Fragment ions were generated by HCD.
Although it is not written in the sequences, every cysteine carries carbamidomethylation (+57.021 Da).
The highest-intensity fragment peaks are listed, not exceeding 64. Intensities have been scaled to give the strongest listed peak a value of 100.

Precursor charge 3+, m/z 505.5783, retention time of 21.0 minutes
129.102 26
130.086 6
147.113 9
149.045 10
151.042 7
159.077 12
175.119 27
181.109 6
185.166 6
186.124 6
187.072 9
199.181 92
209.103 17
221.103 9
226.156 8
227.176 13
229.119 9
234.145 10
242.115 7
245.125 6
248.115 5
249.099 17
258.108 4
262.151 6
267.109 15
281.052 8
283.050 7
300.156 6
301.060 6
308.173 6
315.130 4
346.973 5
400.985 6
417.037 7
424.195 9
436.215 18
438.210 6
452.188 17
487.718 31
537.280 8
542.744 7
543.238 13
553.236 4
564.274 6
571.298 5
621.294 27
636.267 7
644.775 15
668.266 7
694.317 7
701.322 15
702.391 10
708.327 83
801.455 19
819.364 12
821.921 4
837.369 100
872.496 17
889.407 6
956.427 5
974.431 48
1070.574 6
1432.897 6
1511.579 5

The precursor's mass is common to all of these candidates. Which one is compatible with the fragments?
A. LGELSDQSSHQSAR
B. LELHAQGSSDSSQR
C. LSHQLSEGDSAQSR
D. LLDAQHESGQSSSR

Best fit: D
Per candidate, the matched b and y ions number 3 for A, 2 for B, 3 for C and 12 for D.

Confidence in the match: near certain
Fragment matches:
internal DA-CO: 159.077
y1: 175.119
internal DA: 187.072
a2: 199.181
b2: 227.176
internal LD: 229.119
y2-NH3: 245.125
internal HE-H2O: 249.099
y2: 262.151
internal HE: 267.109
internal LDA: 300.156
internal DAQ: 315.130
y4: 436.215
internal DAQH: 452.188
y9++: 487.718
y10-H2O++: 542.744
y10-NH3++: 543.238
y5: 564.274
y6: 621.294
y12-NH3++: 636.267
y12++: 644.775
y13++: 701.322
y7: 708.327
y8-H2O: 819.364
y8: 837.369
y9-H2O: 956.427
y9: 974.431